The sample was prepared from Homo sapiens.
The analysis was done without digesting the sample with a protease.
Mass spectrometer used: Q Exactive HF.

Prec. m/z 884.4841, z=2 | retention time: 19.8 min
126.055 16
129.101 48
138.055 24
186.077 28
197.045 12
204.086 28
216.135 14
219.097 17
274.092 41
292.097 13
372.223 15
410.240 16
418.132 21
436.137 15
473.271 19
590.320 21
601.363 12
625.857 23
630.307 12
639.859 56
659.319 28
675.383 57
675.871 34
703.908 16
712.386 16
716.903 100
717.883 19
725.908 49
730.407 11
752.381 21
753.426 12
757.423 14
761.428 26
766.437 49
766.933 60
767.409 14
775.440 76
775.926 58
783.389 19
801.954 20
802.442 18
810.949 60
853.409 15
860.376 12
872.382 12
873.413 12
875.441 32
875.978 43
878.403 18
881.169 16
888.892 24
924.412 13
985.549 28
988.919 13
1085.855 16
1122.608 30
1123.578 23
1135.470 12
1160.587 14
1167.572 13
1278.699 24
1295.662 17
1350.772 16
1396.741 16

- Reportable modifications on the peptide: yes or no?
  No modification to report.

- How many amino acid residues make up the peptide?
  Its length is 18 residues.

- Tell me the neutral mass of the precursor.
  1766.954 Da, obtained as 2 × (m/z − 1.00728).

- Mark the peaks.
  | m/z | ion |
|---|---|
| 219.097 | y2 +AE |
| 783.389 | y8 |
| 1167.572 | y12 |
| 1295.662 | y13 +K |
| 1396.741 | y14 +T |
| 372.223 | b4 |
| 473.271 | b5 +T |
| 601.363 | b6 +K |
| 730.407 | b7 +E |
| 985.549 | b10 +GVV |
| 1122.608 | b11 +H |
| 590.320 | b12++ +G |
| 1278.699 | b13 +V |
| 639.859 | b13++ |
| 675.383 | b14++ +A |
| 725.908 | b15++ +T |
| 775.440 | b16++ +V |
| 810.949 | b17++ +A |
| 712.386 | b7-H2O |
| 716.903 | b15-H2O++ |
| 766.437 | b16-H2O++ |
| 766.933 | b16-NH3++ |
| 801.954 | b17-H2O++ |
| 802.442 | b17-NH3++ |
| 129.101 | a2 |
| 216.135 | a3 |
| 875.441 | prec-H2O++ |
| 875.978 | prec-NH3++ |

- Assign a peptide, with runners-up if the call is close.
  VGSKTKEGVVHGVATVAE (prob. 0.99)

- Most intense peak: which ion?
  The m/z 716.903 peak is b15-H2O++, meaning the first 15 residues (VGSKTKEGVVHGVAT), charge 2+ after loss of water.

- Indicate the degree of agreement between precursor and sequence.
  Expected m/z 884.4836; deviation +0.6 ppm.

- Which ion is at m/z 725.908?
  The peak at m/z 725.908 is assigned to b15++, which represents the first 15 residues (VGSKTKEGVVHGVAT), charge 2+.